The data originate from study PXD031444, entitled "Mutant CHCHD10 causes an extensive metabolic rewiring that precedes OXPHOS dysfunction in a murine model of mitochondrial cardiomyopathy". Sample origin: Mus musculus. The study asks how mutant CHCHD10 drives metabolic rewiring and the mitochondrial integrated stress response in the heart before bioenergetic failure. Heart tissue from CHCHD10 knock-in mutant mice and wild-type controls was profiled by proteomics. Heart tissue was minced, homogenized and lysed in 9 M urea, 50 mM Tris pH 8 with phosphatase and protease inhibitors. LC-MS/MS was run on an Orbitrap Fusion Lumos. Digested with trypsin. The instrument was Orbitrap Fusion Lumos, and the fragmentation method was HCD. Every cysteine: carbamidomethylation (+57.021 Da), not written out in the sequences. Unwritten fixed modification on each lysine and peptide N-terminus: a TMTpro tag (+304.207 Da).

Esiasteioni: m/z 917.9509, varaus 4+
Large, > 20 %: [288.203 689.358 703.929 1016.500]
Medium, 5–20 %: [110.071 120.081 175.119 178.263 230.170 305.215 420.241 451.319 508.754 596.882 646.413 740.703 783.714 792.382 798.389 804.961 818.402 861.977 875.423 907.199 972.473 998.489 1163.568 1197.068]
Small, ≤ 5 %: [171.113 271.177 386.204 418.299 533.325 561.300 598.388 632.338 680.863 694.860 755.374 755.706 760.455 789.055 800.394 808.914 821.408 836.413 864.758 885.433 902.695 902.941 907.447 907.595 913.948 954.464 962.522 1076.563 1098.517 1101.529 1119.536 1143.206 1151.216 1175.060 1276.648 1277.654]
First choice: unknown
Measured neutral mass: 3667.774 Da